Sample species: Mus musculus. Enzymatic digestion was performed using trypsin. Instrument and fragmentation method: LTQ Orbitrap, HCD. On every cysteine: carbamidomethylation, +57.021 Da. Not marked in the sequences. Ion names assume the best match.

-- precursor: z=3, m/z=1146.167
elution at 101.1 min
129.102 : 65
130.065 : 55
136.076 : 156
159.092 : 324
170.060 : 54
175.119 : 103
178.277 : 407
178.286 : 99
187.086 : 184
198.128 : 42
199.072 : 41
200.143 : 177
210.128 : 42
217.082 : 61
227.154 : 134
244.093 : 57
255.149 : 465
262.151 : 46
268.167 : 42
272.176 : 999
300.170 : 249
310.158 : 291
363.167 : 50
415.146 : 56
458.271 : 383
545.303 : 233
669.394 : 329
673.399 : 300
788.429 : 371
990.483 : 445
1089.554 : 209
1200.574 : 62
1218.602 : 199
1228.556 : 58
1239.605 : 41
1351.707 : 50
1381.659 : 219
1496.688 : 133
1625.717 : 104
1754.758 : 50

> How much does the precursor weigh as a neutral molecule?
Neutral mass: 3435.479 Da; formula: (m/z − 1.00728) × 3.

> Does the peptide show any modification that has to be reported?
Yes, the following: oxidation on M12.

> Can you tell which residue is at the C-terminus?
It is arginine (R).

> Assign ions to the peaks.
[(175.119, "y1 +R"), (262.151, "y2 +S"), (458.271, "y4 +PV"), (545.303, "y5 +S"), (673.399, "y6 +K"), (788.429, "y7 +D"), (990.483, "y9 +SD"), (1089.554, "y10 +V"), (1218.602, "y11 +E"), (1381.659, "y12 +Y"), (1496.688, "y13 +D"), (1625.717, "y14 +E"), (1754.758, "y15 +E"), (300.170, "b2 +WI"), (1200.574, "y11-18"), (272.176, "a2"), (199.072, "internal DT-18"), (217.082, "internal DT"), (244.093, "internal NE"), (363.167, "internal TFN"), (136.076, "immonium Y"), (159.092, "immonium W")]

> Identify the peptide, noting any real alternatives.
WILDTDTFNEWM[Oxidation]NEEDYEVSDDKSPVSR
Confidence: confident, 98%

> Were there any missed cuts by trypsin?
The sequence shows 1: after K23.